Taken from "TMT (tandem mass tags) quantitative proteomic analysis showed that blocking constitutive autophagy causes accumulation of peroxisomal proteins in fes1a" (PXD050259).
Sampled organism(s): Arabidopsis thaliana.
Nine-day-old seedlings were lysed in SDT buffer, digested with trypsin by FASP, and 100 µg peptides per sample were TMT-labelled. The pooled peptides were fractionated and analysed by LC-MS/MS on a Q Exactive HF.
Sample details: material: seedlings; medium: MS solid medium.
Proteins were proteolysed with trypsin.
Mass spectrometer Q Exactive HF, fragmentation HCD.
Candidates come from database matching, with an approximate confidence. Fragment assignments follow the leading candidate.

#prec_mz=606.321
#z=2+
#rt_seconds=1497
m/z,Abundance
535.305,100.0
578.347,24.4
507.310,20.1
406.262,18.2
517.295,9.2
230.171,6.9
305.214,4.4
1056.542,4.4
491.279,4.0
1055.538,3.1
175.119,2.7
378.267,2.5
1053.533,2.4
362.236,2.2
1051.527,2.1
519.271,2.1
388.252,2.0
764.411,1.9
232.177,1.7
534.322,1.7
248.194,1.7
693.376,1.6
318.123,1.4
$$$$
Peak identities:
y1	175.119
y4	519.271
b4	693.376
b5	764.411
y2-NH3	318.123
cleaved tag	305.214
Shortlist:
  (tmtpro)-STAEAIC(cam)R | 85%
  something unlisted | 15%
Modified residues: a TMTpro tag on the N-terminus and carbamidomethylation on C7 | Cleavages seen: 3 of 7 | Observed mass: 1210.627 Da | Order taken from the database: S1-E4, I6-C7